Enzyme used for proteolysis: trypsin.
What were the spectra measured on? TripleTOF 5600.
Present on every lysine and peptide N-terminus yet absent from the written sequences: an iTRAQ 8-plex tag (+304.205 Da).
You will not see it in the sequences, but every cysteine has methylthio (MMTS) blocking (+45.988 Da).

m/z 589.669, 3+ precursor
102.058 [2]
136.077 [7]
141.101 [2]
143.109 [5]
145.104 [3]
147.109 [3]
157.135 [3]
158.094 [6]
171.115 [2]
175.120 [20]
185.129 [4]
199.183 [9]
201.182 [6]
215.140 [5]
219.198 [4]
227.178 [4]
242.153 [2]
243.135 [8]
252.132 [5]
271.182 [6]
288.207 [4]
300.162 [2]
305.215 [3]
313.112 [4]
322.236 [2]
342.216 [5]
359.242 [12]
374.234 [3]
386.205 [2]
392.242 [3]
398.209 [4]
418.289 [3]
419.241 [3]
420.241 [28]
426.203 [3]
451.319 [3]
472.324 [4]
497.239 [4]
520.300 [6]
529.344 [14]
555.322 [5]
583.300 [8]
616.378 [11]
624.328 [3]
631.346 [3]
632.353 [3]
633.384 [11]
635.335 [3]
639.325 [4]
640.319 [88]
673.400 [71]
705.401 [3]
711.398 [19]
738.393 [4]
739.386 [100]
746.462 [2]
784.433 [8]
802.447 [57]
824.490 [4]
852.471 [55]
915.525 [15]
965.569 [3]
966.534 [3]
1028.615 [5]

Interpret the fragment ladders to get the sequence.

With m/z 589.669 and charge 3+, the precursor has a neutral mass of 1765.985 Da.

y series, C-terminal end first, starting from the mass of water plus a proton (19.018):
y1 175.120: +156.102 = R
y2 288.207: +113.087 = L/I
y3 359.242: +71.035 = A
y4 472.324: +113.082 = L/I
y5 529.344: +57.020 = G
y6 616.378: +87.034 = S
y7 673.400: +57.022 = G
y8 802.447: +129.047 = E
y9 915.525: +113.078 = L/I
y10 1028.615: +113.090 = L/I
Last y -> MH+ (whole peptide): 738.38 = a gap of unknown composition

Take a proton (1.007) as the start and read the b series from the N-terminus:
b1 420.241: +419.234 = D with the terminal +304.21
b2 583.300: +163.059 = Y
b3 640.319: +57.019 = G
b4 739.386: +99.067 = V
b5 852.471: +113.085 = L/I
b6 965.569: +113.098 = L/I

Peptide matched to the spectrum: DYGVLLEGSGLALR, computed mass 1765.988 Da. The masses do not tell L from I, so that choice is not read from the ladders.

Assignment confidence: 0.99
Labelled peaks:
739.386  b4+
640.319  b3+
673.400  y7+
802.447  y8+
852.471  b5+
420.241  b1+
175.120  y1+
711.398  a4+
915.525  y9+
529.344  y5+
359.242  y3+
616.378  y6+
583.300  b2+
243.135  internal LE
784.433  y8-H2O+
136.077  immonium Y
158.094  y1-NH3+
342.216  y3-NH3+
1028.615  y10+
215.140  internal LE-CO
288.207  y2+
185.129  internal LA
472.324  y4+
392.242  a1+
157.135  internal LA-CO
965.569  b6+
305.215  whole tag